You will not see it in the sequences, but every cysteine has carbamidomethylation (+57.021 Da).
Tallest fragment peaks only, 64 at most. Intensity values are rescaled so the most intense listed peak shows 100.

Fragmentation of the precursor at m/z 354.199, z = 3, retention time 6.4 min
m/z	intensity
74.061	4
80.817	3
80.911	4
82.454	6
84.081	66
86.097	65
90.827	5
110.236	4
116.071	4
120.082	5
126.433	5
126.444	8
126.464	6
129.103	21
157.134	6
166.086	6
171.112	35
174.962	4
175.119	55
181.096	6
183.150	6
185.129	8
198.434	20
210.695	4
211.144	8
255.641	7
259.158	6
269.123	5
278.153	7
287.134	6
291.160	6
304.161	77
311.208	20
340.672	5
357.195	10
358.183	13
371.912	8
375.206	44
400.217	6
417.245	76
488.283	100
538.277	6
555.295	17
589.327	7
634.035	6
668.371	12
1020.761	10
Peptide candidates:
1) KVM[+15.9949]PTAIER, probability 0.99
Modified residues: oxidation on M3 | Formula: C45H81N13O14S | Intensity explained: 74% | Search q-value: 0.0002 | Neutral mass: 1059.575 Da | Stretches of unproven order: K1-M3
Explained peaks:
ion	m/z
immonium T	74.061
immonium K-NH3	84.081
immonium L/I	86.097
internal-AI-CO	157.134
y_1	175.119
internal-AI	185.129
b_2-NH3	211.144
b_5-H2O++	278.153
y_2-NH3	287.134
y_2	304.161
b_3-CH4SO	311.208
b_3-H2O	357.195
b_3-NH3	358.183
b_3	375.206
y_3-NH3	400.217
y_3	417.245
y_4	488.283
b_5-H2O	555.295
y_5	589.327
y_6-H2O	668.371

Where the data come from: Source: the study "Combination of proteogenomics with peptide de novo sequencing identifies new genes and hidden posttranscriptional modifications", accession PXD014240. Taxon: Sordaria macrospora. Recorded for this sample: strain: R19027 (wild type); genotype: wild type; genome: PRJNA391581; material: mycelium; time: 7 days; medium: BMM liquid medium; method: trypsin digestion, pH 8. Protein cleavage by trypsin.